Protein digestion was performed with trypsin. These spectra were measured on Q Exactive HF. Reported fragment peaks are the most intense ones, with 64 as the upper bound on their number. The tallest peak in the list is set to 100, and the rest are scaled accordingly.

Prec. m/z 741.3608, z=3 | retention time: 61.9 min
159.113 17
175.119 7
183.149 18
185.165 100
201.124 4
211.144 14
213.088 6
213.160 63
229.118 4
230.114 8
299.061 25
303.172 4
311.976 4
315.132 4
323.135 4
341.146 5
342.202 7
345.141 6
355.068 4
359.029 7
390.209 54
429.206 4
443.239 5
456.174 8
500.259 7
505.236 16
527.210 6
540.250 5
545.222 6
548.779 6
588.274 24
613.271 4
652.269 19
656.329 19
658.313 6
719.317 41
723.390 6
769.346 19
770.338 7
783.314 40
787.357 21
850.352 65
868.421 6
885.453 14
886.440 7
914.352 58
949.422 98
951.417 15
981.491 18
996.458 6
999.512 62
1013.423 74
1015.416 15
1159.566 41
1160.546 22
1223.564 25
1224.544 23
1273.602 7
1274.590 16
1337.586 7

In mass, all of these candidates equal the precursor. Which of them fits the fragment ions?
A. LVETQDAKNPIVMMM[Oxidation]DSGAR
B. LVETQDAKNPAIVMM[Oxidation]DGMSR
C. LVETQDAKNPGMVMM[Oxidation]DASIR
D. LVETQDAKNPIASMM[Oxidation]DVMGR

The peptide is LVETQDAKNPIVMMM[Oxidation]DSGAR (A).

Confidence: 95%
Peaks accounted for: 175.119 is y1, 303.172 is y3, 390.209 is y4, 505.236 is y5, 652.269 is y6, 783.314 is y7, 914.352 is y8, 1013.423 is y9, 1223.564 is y11, 1337.586 is y12, 213.160 is b2, 342.202 is b3, 885.453 is b8, 443.239 is b8++, 999.512 is b9, 500.259 is b9++, 548.779 is b10++, 588.274 is y6-CH4SO, 719.317 is y7-CH4SO, 850.352 is y8-CH4SO, 949.422 is y9-CH4SO, 1159.566 is y11-CH4SO, 1273.602 is y12-CH4SO, 996.458 is y18-H2O++, 981.491 is b9-H2O, 185.165 is a2, 183.149 is int PI-CO, 201.124 is int VE-CO, 211.144 is int PI, 229.118 is int VE, 230.114 is int TQ, 315.132 is int QDA, 345.141 is int TQD, 429.206 is int DAKN